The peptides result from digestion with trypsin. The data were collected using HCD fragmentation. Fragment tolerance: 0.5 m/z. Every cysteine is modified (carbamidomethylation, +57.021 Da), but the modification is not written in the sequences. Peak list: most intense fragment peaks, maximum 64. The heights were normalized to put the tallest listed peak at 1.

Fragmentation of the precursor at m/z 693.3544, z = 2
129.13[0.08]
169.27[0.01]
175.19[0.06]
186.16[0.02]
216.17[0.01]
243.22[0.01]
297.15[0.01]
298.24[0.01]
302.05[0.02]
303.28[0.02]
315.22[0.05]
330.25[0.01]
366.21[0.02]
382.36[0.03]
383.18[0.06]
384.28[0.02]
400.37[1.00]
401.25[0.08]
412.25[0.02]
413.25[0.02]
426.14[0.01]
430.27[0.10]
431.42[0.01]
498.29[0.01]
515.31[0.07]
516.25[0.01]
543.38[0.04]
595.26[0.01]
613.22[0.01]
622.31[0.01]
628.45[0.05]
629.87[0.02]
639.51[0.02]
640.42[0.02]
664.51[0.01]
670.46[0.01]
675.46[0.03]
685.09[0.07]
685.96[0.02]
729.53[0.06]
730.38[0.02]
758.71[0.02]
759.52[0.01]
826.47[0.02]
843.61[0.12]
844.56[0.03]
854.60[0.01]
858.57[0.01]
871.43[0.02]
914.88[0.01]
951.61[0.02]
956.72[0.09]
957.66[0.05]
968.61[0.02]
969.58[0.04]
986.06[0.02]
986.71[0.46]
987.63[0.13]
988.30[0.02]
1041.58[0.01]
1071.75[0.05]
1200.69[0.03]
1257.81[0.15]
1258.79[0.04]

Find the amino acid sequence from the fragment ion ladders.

The neutral mass calculated from the precursor m/z 693.3544 and charge 2+ is 1384.694 Da.

The y series is read from the C-terminus and starts from water plus a proton (19.018):
y1 175.19: +156.17 = R
y3 400.37: +225.18 = a gap, perhaps K/Q + P
y5 628.45: +228.08 = a gap, perhaps D + L/I, or E + V, or M + P, or N + N
y6 729.53: +101.08 = T
y7 843.61: +114.08 = N
y8 956.72: +113.11 = L/I
y9 1071.75: +115.03 = D
y10 1200.69: +128.94 = E
y11 1257.81: +57.12 = G
Spacing between the final y ion and MH+: 127.89 = K/Q

b fragments, read from the N-terminus, starting with one proton (1.007):
b2 186.16: +185.15 = a gap, perhaps A + N, or G + K/Q
b3 315.22: +129.06 = E
b4 430.27: +115.05 = D
b5 543.38: +113.11 = L/I
b ion 986.71: +443.33 = a stretch of undetermined residues
(MH+ - H2O) less the final b ion: 380.98 = a stretch of undetermined residues

Reading, N- to C-terminus: (K/Q)GEDLNT{228.08}{225.18}R (unresolved stretches are given as masses). Read L as L or I.

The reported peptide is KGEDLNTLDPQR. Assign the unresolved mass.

228.08 = LD (calculated 228.111)
225.18 = PQ (calculated 225.111)
Peptide mass: 1384.695 Da (calculated).

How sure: 99%
Assignments: [(175.19, "y1"), (186.16, "b2"), (315.22, "b3"), (382.36, "y3-H2O"), (383.18, "y3-NH3"), (384.28, "y3-NH3 13C"), (400.37, "y3"), (401.25, "y3 13C"), (412.25, "b4-H2O"), (413.25, "b4-NH3"), (430.27, "b4"), (431.42, "b4 13C"), (543.38, "b5"), (628.45, "y5"), (640.42, "b6-NH3"), (729.53, "y6"), (730.38, "y6 13C"), (826.47, "y7-NH3"), (843.61, "y7"), (844.56, "y7 13C"), (956.72, "y8"), (957.66, "y8 13C"), (969.58, "b9-NH3"), (986.71, "b9"), (987.63, "b9 13C"), (1071.75, "y9"), (1200.69, "y10"), (1257.81, "y11"), (1258.79, "y11 13C")]